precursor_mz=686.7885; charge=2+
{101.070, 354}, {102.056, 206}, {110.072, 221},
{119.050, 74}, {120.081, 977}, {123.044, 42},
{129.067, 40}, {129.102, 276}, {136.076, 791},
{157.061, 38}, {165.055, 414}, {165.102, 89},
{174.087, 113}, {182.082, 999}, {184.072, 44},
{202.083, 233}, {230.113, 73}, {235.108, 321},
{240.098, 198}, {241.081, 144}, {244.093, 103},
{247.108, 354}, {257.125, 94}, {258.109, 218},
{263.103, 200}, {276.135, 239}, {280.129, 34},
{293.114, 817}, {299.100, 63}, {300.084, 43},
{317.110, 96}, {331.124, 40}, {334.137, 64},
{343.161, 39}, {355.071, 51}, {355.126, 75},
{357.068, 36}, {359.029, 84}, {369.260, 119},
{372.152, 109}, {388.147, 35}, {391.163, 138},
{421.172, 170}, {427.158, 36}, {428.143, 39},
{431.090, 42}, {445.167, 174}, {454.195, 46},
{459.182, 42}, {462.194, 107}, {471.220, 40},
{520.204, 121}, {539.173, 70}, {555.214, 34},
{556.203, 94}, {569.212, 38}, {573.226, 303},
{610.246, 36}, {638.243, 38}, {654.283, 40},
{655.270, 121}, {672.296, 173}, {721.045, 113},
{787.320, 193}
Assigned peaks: 101.070: Imm-Q; 102.056: Imm-E; 120.081: Imm-F; 136.076: Imm-Y; 174.087: a2; 182.082: y1; 184.072: b2-H2O; 202.083: b2; 230.113: internal-QE-CO; 235.108: internal-DF-CO; 240.098: internal-QE-H2O; 244.093: internal-DQ; 257.125: internal-QQ; 258.109: internal-QE; 263.103: internal-DF; 276.135: internal-FQ; 293.114: y2-H2O; 299.100: b3-H2O; 300.084: b3-NH3; 317.110: b3; 331.124: internal-SDQ; 343.161: internal-QVD; 372.152: internal-DQQ; 391.163: internal-DFQ; 421.172: y3-H2O; 427.158: b4-H2O; 428.143: b4-NH3; 445.167: b4; 459.182: internal-SDQQ; 471.220: internal-DQQV; 520.204: internal-DFQE; 555.214: b5-H2O; 556.203: b5-NH3; 573.226: b5; 654.283: b6-H2O; 655.270: b6-NH3; 672.296: b6; 787.320: b7
Ranking: {"NSDQQVDFQEY": "very high"}
Modifications: none; Chemical formula: C58H81N15O24; Precursor error: +3.3 ppm; Matched intensity: 75%; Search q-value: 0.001; Protein's organism: Homo sapiens

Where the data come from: Sample: Homo sapiens. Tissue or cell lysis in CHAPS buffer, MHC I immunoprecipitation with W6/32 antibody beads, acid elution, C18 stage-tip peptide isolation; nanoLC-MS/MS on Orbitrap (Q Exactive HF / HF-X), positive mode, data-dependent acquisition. Experimental condition: extract: MHC class I immunoprecipitated peptides. The experiment did not involve protease digestion of the sample.